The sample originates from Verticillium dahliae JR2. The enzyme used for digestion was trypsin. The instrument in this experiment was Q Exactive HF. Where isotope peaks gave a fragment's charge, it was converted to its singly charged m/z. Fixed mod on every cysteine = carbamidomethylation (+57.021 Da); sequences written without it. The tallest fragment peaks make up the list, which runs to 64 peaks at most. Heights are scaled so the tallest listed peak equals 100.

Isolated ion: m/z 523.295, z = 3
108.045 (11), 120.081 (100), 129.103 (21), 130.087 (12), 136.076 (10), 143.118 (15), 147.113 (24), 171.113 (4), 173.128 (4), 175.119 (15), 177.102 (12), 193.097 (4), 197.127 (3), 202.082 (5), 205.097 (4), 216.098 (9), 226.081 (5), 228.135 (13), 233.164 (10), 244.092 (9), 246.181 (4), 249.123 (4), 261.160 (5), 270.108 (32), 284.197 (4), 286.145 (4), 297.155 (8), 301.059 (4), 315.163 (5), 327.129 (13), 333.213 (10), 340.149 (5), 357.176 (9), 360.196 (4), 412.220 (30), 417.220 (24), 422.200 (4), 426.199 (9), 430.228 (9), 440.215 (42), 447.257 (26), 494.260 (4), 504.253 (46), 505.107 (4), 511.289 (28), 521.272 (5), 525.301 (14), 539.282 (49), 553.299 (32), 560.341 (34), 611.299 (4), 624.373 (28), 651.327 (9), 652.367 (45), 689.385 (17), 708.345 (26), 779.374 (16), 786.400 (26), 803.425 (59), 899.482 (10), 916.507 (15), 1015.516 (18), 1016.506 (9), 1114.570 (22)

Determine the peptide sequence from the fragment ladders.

Precursor neutral mass is 1566.863 Da (m/z 523.295, charge state 3+).

y-ion series, C-terminus onward, starting at 19.018 (water plus a proton):
y1 147.113: +128.095 = K
y2 246.181: +99.068 = V
y3 333.213: +87.032 = S
y4 447.257: +114.044 = N
y5 560.341: +113.084 = L/I
y6 689.385: +129.044 = E
y7 803.425: +114.040 = N
y8 916.507: +113.082 = L/I
Final y -> MH+: 651.36 = a gap (residues unknown)

Take a proton (1.007) as the start and read the b series from the N-terminus:
b2 197.127: +196.120 = maybe P + V; order not shown
b ion 426.199: +229.072 = maybe D + N; order not shown
b ion 539.282: +113.083 = L/I
b ion 652.367: +113.085 = L/I

Combined: <gap 196.120><gap 229.072>LLLNELNSVK. These steps give only the mass of each gap. Any L could be I.

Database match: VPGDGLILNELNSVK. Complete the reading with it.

VP weighs 196.121, for the gap of 196.120.
GDG weighs 229.070, for the gap of 229.072.
The whole peptide comes to 1566.862 Da, against 1566.863 measured.

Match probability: 0.99
Labelled peaks: 147.113 is y1 +K | 246.181 is y2 +V | 333.213 is y3 +S | 447.257 is y4 +N | 560.341 is y5 +L | 689.385 is y6 +E | 803.425 is y7 +N | 916.507 is y8 +L | 197.127 is b2 +VP | 426.199 is b5 +GDG | 539.282 is b6 +L | 652.367 is b7 +I | 129.103 is y1-H2O | 130.087 is y1-NH3 | 430.228 is y4-NH3 | 786.400 is y7-NH3 | 899.482 is y8-NH3 | 521.272 is b6-H2O | 511.289 is a6 | 624.373 is a7 | 270.108 is int PGD | 284.197 is int GLI | 297.155 is int LNS-H2O | 315.163 is int LNS | 327.129 is int PGDG | 357.176 is int LNE | 440.215 is int PGDGL | 553.299 is int PGDGLI